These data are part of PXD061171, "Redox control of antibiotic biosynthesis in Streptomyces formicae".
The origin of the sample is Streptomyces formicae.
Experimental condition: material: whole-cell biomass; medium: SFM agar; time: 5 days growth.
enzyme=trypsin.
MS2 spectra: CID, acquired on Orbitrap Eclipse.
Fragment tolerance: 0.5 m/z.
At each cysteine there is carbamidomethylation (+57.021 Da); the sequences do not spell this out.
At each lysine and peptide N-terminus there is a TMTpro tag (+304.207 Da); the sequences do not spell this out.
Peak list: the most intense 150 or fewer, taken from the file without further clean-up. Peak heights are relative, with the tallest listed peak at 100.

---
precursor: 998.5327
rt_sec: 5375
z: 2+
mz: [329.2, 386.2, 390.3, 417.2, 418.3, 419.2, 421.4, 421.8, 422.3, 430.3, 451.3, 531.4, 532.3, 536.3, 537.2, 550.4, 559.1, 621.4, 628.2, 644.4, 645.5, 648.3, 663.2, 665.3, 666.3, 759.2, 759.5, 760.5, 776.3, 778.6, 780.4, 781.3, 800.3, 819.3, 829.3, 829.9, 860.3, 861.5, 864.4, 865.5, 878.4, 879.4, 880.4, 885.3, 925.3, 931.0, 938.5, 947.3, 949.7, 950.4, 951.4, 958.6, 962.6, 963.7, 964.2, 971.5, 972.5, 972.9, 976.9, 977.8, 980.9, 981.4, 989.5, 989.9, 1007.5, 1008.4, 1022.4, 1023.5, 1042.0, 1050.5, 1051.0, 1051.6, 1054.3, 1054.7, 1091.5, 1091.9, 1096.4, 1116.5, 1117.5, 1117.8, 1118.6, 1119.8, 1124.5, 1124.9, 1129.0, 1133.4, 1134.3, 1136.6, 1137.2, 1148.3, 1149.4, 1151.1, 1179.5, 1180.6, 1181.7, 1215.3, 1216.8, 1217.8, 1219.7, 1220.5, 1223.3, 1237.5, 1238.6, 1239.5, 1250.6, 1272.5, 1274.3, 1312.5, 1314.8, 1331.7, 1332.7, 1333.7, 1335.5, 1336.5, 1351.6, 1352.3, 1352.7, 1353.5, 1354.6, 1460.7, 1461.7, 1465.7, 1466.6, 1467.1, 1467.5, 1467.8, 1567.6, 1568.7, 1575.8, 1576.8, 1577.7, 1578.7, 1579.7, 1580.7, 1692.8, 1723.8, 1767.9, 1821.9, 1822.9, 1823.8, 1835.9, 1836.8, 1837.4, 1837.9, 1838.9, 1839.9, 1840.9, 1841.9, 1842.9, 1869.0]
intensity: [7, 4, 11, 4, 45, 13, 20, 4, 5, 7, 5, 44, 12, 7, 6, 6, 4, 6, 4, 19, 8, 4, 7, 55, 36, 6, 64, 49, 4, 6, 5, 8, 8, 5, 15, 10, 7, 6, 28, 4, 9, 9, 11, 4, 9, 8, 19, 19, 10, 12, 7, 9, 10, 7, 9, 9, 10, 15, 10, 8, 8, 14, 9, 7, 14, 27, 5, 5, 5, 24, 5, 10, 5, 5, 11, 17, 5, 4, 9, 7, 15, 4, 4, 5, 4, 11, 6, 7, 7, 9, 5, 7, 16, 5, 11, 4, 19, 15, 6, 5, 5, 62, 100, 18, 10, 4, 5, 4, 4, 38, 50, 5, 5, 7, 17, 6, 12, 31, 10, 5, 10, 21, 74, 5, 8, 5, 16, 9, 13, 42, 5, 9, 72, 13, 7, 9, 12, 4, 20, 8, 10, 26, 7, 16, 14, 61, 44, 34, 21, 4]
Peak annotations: y4 (536.3) | y5 +E (665.3) | y6 +D (780.4) | y7 +V (879.4) | y8 +A (950.4) | y9 +G (1007.5) | y10 +E (1136.6) | y11 +T (1237.5) | y13 +LD (1465.7) | y14 +I (1578.7) | b1 +L (418.3) | b2 +I (531.4) | b3 +L (644.4) | b4 +D (759.5) | b8 (1117.5) | b9 +V (1216.8) | b10 +D (1331.7) | b11 +E (1460.7) | b12 +D (1575.8) | b14 +FV (1821.9) | y5-NH3 (648.3) | y12-NH3 (1335.5) | b6-H2O (971.5) | a1 (390.3) | b1 iso1 (419.2) | b2 iso1 (532.3) | b3 iso1 (645.5) | y8 iso1 (951.4) | b9 iso1 (1217.8)
Sequence: LILDTEGAVDEDFVR, probability 0.99
Molecular formula: C82[13C]7H143N19[15N]2O30
Precursor mass error: +1.2 ppm
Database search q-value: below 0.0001
Source protein: Formate dehydrogenase oxidoreductase protein (KY5_1960, A0A291Q608)
Residues whose order the peaks leave open: F13-V14